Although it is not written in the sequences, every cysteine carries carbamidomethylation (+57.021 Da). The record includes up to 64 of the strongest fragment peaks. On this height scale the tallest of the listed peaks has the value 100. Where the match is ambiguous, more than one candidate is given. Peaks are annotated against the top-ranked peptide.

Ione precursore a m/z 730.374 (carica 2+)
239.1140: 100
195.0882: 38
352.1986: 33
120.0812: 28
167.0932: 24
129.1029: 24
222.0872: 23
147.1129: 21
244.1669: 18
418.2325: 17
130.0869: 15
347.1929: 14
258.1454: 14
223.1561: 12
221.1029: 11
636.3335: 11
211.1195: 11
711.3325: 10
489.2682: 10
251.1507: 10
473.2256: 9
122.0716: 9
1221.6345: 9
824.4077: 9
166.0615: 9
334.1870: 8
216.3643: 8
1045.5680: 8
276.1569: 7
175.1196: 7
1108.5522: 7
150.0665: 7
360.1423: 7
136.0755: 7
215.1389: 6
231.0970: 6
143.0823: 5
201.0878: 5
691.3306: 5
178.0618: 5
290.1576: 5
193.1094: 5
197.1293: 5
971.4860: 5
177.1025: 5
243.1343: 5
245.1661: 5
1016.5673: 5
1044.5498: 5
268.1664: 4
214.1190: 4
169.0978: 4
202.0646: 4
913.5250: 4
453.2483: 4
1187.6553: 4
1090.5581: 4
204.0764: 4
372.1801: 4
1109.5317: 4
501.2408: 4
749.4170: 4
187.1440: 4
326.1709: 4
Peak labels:
  239.1140 b2
  352.1986 b3
  120.0812 imm F
  129.1029 y1-H2O
  147.1129 y1
  418.2325 y4
  130.0869 y1-NH3
  347.1929 y3
  258.1454 y2-H2O
  223.1561 internal HL-CO
  221.1029 b2-H2O
  636.3335 y6
  211.1195 a2
  711.3325 b6
  489.2682 y5
  251.1507 internal HL
  473.2256 internal LTEE
  1221.6345 y11
  824.4077 b7
  334.1870 b3-H2O
  276.1569 y2
  1108.5522 y10
  360.1423 internal TEE
  215.1389 internal LT
  231.0970 internal TE
  143.0823 internal AA
  201.0878 internal AE
  197.1293 internal LT-H2O
  971.4860 b8
  243.1343 internal EI
  214.1190 internal AAA
  453.2483 b4
  372.1801 internal EEI
  749.4170 y7
  187.1440 internal LT-CO
Ranked matches: {"THLTEEIFAAAEK": 0.99}
Intensity explained: 66% | Cleavages seen: 10 of 12 | Protein match: D-3-phosphoglycerate dehydrogenase (serA, B4F0P9) | Location: 63-75 | Organism: Proteus mirabilis | Observed mass: 1458.733 Da | Residues whose order the peaks leave open: T1-H2

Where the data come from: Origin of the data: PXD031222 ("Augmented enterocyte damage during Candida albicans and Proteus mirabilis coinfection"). The study covers Candida albicans and Proteus mirabilis HI4320. Experimental condition: strain: HI4320; medium: KBM cell culture medium; treatment: none (unconditioned medium); time: 5 h. Protein digestion was performed with trypsin. Instrument used: Q Exactive HF.